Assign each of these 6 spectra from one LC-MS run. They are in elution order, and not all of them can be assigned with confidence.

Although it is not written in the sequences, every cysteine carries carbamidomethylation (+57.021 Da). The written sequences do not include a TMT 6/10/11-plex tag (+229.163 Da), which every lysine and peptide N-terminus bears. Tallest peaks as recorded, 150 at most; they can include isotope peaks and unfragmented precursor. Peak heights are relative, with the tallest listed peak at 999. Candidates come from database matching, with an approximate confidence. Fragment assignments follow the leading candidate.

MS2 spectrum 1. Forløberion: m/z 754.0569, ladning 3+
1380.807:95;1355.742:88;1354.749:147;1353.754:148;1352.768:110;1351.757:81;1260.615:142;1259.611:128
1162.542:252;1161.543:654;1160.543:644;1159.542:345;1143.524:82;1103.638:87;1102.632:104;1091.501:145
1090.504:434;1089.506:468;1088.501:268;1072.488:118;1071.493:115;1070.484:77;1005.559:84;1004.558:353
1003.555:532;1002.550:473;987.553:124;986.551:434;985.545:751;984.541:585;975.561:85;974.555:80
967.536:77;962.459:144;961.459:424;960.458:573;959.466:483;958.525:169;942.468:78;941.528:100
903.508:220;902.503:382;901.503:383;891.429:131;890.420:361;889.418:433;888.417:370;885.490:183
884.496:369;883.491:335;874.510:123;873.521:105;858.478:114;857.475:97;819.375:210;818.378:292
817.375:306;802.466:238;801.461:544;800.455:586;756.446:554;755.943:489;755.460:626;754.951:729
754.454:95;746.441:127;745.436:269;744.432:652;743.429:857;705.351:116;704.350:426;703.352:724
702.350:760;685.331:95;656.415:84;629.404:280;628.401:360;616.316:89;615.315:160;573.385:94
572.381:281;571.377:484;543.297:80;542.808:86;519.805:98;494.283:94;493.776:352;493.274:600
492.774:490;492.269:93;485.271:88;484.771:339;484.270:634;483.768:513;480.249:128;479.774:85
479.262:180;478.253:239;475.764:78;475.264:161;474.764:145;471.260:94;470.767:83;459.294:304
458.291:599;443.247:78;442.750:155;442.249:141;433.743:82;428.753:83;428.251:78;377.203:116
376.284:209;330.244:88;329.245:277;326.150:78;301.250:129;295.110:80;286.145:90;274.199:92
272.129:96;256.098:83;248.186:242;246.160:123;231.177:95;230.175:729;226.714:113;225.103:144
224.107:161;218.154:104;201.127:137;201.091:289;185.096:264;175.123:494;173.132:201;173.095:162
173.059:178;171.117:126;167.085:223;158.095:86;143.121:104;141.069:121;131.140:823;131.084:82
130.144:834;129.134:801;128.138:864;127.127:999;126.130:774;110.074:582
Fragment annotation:
175.123  y1
246.160  y2
377.203  y3
478.253  y4
615.315  y5
702.350  y6
817.375  y7
888.417  y8
1088.501  y10
1159.542  y11
329.245  b1
458.291  b2
571.377  b3
628.401  b4
743.429  b5
800.455  b6
901.503  b7
1002.550  b8
158.095  y1-NH3
1070.484  y10-H2O
883.491  b7-H2O
984.541  b8-H2O
301.250  a1
974.555  a8
272.129  int AEA
286.145  int LGD
326.150  int SHT
110.074  immonium H
230.175  tag ion
126.130  tag reporter
127.127  tag reporter
128.138  tag reporter
129.134  tag reporter
130.144  tag reporter
131.140  tag reporter
231.177  tag ion iso1
330.244  b1 iso1
459.294  b2 iso1
572.381  b3 iso1
573.385  b3 iso2
616.316  y5 iso1
629.404  b4 iso1
744.432  b5 iso1
745.436  b5 iso2
746.441  b5 iso3
801.461  b6 iso1
802.466  b6 iso2
818.378  y7 iso1
819.375  y7 iso2
884.496  b7-H2O iso1
885.490  b7-H2O iso2
902.503  b7 iso1
903.508  b7 iso2
975.561  a8 iso1
1003.555  b8 iso1
1004.558  b8 iso2
1005.559  b8 iso3
Top hit: VELGDGTTVAEAADSHTMAR
Reliability: 0.99
PTMs: only the fixed ones | Precursor error: +21.4 ppm | Backbone bonds with an ion: 18 of 19 | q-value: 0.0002 | Neutral mass: 2259.149 Da | Order not fixed by the main ion series: E11-A12

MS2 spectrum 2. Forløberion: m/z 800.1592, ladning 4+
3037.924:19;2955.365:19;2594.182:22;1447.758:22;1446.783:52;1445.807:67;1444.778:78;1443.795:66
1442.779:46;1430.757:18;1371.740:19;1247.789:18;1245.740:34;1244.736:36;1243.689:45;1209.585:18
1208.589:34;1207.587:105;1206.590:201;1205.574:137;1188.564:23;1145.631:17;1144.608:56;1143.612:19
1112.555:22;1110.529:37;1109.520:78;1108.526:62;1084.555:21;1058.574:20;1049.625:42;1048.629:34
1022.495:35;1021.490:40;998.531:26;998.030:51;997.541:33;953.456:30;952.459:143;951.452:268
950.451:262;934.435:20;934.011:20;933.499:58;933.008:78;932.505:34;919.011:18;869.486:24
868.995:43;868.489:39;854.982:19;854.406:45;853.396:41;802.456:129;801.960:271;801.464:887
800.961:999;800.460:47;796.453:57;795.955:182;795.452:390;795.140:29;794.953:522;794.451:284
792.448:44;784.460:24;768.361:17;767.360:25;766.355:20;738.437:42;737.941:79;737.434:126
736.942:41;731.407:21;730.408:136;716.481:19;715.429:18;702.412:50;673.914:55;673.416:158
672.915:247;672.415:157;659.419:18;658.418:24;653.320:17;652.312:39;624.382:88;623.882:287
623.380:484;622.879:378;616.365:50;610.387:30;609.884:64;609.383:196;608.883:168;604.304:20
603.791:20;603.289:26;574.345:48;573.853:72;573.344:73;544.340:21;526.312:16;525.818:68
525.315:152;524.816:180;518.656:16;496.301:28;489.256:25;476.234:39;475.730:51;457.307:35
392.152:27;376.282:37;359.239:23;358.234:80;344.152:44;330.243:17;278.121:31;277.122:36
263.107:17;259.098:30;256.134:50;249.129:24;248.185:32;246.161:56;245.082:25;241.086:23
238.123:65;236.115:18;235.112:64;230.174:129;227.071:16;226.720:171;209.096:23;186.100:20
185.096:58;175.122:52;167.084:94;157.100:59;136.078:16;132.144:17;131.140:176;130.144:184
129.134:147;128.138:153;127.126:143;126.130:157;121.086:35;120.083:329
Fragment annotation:
175.122  y1
246.161  y2
489.256  y4
652.312  y5
766.355  y6
853.396  y7
950.451  y8
475.730  y8++
1021.490  y9
1108.526  y10
1205.574  y11
603.289  y11++
716.481  b2
496.301  b5++
1048.629  b6
524.816  b6++
573.344  b7++
1244.736  b8
622.879  b8++
672.415  b9++
736.942  b10++
794.451  b11++
932.505  b13++
1188.564  y11-NH3
2594.182  y24-NH3
238.123  int PSA-H2O
256.134  int PSA
344.152  int VED
392.152  int EDF
120.083  immonium F
136.078  immonium Y
230.174  tag ion
126.130  tag reporter
127.126  tag reporter
128.138  tag reporter
129.134  tag reporter
130.144  tag reporter
131.140  tag reporter
121.086  immonium F iso1
132.144  tag reporter iso1
476.234  y8++ iso1
525.315  b6++ iso1
525.818  b6++ iso2
526.312  b6++ iso3
573.853  b7++ iso1
574.345  b7++ iso2
603.791  y11++ iso1
623.380  b8++ iso1
623.882  b8++ iso2
624.382  b8++ iso3
653.320  y5 iso1
672.915  b9++ iso1
673.416  b9++ iso2
673.914  b9++ iso3
794.953  b11++ iso1
795.452  b11++ iso2
795.955  b11++ iso3
951.452  y8 iso1
952.459  y8 iso2
953.456  y8 iso3
1022.495  y9 iso1
1049.625  b6 iso1
1109.520  y10 iso1
1110.529  y10 iso2
1206.590  y11 iso1
1207.587  y11 iso2
1208.589  y11 iso3
1245.740  b8 iso1
Top hit: KETSSGPVVEDFEEPSAPSNYNEAR
Reliability: 0.99
PTMs: only the fixed ones | Precursor error: +16.0 ppm | Backbone bonds with an ion: 19 of 24 | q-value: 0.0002 | Neutral mass: 3196.608 Da | Order not fixed by the main ion series: K1-E2, T3-S5, F12-E13, N22-E23

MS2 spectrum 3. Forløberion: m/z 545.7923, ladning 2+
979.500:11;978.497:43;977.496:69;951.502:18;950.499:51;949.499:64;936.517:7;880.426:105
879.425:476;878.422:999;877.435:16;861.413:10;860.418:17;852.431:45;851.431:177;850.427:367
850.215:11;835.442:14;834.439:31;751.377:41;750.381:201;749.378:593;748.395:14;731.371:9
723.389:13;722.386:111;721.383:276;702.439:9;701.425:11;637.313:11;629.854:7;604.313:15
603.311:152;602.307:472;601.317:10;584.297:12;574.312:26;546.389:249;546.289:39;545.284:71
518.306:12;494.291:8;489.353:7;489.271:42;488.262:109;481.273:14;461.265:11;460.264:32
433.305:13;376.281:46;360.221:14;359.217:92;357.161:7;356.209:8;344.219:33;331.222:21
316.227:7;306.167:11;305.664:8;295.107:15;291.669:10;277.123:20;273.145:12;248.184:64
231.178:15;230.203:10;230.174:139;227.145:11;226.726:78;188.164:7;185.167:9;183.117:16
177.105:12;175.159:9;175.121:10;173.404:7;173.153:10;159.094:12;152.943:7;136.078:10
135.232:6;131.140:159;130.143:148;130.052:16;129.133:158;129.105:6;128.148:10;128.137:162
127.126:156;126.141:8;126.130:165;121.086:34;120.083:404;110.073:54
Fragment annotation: none made
Top hit: unknown
Neutral mass: 1089.570 Da

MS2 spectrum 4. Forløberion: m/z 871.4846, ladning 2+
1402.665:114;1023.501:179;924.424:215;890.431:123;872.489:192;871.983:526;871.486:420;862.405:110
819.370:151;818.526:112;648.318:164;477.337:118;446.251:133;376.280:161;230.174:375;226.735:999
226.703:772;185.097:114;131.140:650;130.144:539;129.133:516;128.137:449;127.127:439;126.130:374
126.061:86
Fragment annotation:
376.280  y1
477.337  y2
818.526  y5
446.251  b2
648.318  b4
924.424  b6
1023.501  b7
871.486  prec++
230.174  tag ion
126.130  tag reporter
127.127  tag reporter
128.137  tag reporter
129.133  tag reporter
130.144  tag reporter
131.140  tag reporter
871.983  prec++ iso1
872.489  prec++ iso2
Top hit: TDSDFEVLETK
Reliability: 0.99
PTMs: only the fixed ones | Precursor error: +20.6 ppm | Backbone bonds with an ion: 6 of 10 | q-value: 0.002 | Neutral mass: 1740.955 Da | Order not fixed by the main ion series: T1-D2, S3-D4, F5-E6, L8-E9

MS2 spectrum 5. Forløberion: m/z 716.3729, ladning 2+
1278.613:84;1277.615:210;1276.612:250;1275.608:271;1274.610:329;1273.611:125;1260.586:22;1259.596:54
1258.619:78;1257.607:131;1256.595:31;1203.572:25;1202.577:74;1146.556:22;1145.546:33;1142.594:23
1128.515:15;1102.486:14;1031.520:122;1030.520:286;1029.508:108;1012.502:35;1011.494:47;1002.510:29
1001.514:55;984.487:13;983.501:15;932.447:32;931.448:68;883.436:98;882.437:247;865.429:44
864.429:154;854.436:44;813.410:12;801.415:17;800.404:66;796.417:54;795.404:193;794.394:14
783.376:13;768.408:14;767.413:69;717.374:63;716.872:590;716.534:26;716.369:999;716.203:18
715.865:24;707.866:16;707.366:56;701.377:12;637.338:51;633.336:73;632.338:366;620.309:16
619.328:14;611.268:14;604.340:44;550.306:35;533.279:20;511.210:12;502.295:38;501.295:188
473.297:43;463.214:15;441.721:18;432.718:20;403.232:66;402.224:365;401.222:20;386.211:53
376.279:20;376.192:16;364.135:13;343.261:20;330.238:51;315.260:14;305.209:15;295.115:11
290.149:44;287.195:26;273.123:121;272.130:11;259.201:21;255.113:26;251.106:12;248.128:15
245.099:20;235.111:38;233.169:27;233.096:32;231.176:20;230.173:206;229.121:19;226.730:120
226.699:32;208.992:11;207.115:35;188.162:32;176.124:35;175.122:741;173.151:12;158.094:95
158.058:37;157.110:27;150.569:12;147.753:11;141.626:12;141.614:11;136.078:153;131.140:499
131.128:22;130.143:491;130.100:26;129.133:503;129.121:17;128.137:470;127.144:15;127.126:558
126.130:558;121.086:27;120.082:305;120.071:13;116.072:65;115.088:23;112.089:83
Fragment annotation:
175.122  y1
290.149  y2
550.306  y4
637.338  y5
800.404  y6
931.448  y7
1030.520  y8
1145.546  y9
287.195  b1
402.224  b2
501.295  b3
632.338  b4
795.404  b5
882.437  b6
1029.508  b7
1142.594  b8
157.110  y1-H2O
158.094  y1-NH3
273.123  y2-NH3
386.211  y3-NH3
533.279  y4-NH3
619.328  y5-H2O
620.309  y5-NH3
783.376  y6-NH3
1128.515  y9-NH3
864.429  b6-H2O
1011.494  b7-H2O
259.201  a1
473.297  a3
604.340  a4
767.413  a5
854.436  a6
1001.514  a7
707.366  prec-H2O++
716.369  prec++
207.115  int SF-CO
229.121  int LD
233.096  int YS-H2O
235.111  int SF
251.106  int YS
295.115  int MY
376.192  int FLD
112.089  immonium R-NH3
120.082  immonium F
136.078  immonium Y
230.173  tag ion
126.130  tag reporter
127.126  tag reporter
128.137  tag reporter
129.133  tag reporter
130.143  tag reporter
131.140  tag reporter
121.086  immonium F iso1
176.124  y1 iso1
231.176  tag ion iso1
403.232  b2 iso1
502.295  b3 iso1
633.336  b4 iso1
707.866  prec-H2O++ iso1
716.872  prec++ iso1
717.374  prec++ iso2
768.408  a5 iso1
796.417  b5 iso1
801.415  y6 iso1
865.429  b6-H2O iso1
883.436  b6 iso1
932.447  y7 iso1
1002.510  a7 iso1
1012.502  b7-H2O iso1
1031.520  y8 iso1
1146.556  y9 iso1
Top hit: GDVMYSFLDR
Reliability: 0.99
PTMs: only the fixed ones | Precursor error: +17.1 ppm | Backbone bonds with an ion: 9 of 9 | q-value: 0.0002 | Protein's organism: Arabidopsis thaliana | Neutral mass: 1430.731 Da | Order not fixed by the main ion series: none

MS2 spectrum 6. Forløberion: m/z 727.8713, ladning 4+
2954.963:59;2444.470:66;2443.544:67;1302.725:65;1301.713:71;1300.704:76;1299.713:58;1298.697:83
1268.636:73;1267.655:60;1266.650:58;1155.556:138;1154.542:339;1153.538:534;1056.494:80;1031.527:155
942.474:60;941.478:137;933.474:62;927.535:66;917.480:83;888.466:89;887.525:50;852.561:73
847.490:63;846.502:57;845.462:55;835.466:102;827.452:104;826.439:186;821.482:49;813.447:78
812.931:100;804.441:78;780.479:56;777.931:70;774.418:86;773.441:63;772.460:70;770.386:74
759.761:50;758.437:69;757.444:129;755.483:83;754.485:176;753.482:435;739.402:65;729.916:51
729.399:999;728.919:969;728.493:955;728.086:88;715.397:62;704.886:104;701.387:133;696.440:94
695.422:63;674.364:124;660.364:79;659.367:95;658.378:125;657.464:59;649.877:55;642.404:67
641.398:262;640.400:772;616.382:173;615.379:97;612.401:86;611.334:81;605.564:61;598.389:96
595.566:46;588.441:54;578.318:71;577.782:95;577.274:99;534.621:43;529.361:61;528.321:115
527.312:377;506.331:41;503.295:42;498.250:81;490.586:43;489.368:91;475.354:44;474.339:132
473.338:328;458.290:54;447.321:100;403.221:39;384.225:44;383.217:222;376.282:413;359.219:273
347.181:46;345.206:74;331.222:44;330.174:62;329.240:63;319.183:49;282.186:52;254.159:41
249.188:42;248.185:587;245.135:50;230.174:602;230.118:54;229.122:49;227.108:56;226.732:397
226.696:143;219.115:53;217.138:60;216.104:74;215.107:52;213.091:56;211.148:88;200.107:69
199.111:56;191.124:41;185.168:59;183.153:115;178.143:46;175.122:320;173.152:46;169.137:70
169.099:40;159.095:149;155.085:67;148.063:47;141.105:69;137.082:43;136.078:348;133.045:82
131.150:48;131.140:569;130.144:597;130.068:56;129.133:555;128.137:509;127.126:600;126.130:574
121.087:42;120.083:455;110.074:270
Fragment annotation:
175.122  y1
383.217  y3
498.250  y4
611.334  y5
739.402  y6
826.439  y7
941.478  y8
1056.494  y9
1153.538  y10
577.274  y10++
1266.650  y11
359.219  b1
527.312  b3
640.400  b4
753.482  b5
852.561  b6
331.222  a1
612.401  a4
200.107  int GAA
230.118  int TGA
282.186  int PAI
347.181  int GAAF
110.074  immonium H
120.083  immonium F
230.174  tag ion
126.130  tag reporter
127.126  tag reporter
128.137  tag reporter
129.133  tag reporter
130.144  tag reporter
131.140  tag reporter
131.150  tag reporter
121.087  immonium F iso1
384.225  y3 iso1
528.321  b3 iso1
577.782  y10++ iso1
641.398  b4 iso1
642.404  b4 iso2
754.485  b5 iso1
755.483  b5 iso2
827.452  y7 iso1
942.474  y8 iso1
1154.542  y10 iso1
1155.556  y10 iso2
1267.655  y11 iso1
Top hit: EPAILVNDNTGAAFLPDDSQLDAHR
Reliability: 0.90
PTMs: only the fixed ones | Precursor error: -0.2 ppm | Backbone bonds with an ion: 15 of 24 | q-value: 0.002 | Neutral mass: 2907.456 Da | Order not fixed by the main ion series: P2-A3, N7-F14, A23-H24

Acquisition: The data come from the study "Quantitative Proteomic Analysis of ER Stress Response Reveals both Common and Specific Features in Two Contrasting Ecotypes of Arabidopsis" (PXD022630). Organism of origin: Arabidopsis thaliana. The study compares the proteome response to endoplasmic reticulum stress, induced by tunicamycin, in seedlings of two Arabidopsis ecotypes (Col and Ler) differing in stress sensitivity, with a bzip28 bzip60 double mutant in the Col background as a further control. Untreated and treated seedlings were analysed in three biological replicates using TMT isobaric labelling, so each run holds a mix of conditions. Experimental condition: material: whole seedlings. The protein sample was treated with trypsin for digestion. Tandem mass spectra were obtained on Q Exactive by means of HCD fragmentation.